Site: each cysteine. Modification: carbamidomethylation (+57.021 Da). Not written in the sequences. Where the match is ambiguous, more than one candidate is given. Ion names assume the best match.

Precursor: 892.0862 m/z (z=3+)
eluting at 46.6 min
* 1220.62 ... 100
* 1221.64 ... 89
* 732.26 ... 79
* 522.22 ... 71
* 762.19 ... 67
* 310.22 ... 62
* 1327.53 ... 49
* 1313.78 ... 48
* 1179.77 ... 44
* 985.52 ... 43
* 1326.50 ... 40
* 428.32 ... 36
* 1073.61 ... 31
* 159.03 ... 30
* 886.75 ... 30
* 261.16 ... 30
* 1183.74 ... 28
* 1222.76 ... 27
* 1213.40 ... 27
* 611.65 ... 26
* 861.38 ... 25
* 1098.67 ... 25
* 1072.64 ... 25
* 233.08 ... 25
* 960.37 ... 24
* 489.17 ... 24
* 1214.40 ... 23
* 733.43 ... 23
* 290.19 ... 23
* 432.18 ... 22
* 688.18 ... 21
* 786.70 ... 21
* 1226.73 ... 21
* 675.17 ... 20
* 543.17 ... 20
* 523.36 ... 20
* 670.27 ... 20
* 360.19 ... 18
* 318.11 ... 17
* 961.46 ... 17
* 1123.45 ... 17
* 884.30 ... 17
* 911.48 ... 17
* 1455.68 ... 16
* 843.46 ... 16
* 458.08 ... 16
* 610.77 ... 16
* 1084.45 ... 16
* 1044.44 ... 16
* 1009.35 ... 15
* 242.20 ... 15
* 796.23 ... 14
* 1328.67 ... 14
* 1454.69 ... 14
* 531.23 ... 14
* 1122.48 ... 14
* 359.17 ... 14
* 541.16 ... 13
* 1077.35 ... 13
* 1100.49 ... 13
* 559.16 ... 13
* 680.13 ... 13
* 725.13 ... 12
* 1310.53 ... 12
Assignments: {"y2": 310.22, "y4": 522.22, "y6": 732.26, "y7": 861.38, "y8": 960.37, "y9": 1123.45, "y10": 1220.62, "y10(2+)": 610.77, "y13(2+)": 796.23, "y17(2+)": 1044.44, "y18(2+)": 1072.64, "y19(2+)": 1122.48, "b2": 318.11, "b3": 432.18, "b4": 531.23, "b9": 1084.45, "b9(2+)": 543.17, "b10": 1213.40, "b11": 1326.50, "b12": 1454.69, "b18(2+)": 1077.35, "a2": 290.19, "y7-18 or b21(3+)": 843.46, "imm W": 159.03, "y4+i": 523.36, "y6+i": 733.43, "y8+i": 961.46, "b10+i": 1214.40, "y10+i": 1221.64}
ID: WMNVGHEDDELKPYVEPLPDYK
ID confidence: 0.99
Not ruled out: nothing close
Modifications: none | Elemental formula: C122H176N28O38S | Theoretical neutral mass: 2673.2421 Da | Error: -2.0 ppm | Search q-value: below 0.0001 | Species: Homo sapiens | Neutral mass: 2673.237 Da | Order not fixed by the main ion series: W1-M2, H6-D9, P17-L18, P19-D20, Y21-K22

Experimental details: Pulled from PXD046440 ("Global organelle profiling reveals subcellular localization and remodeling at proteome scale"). Species listed for the study: Homo sapiens and Human coronavirus OC43. Recorded for this sample: strain: HEK293; material: cells. Proteolysis was carried out with trypsin. Spectra were recorded on Orbitrap Fusion Lumos using HCD fragmentation. The fragment scans are low resolution (about ±0.5 m/z).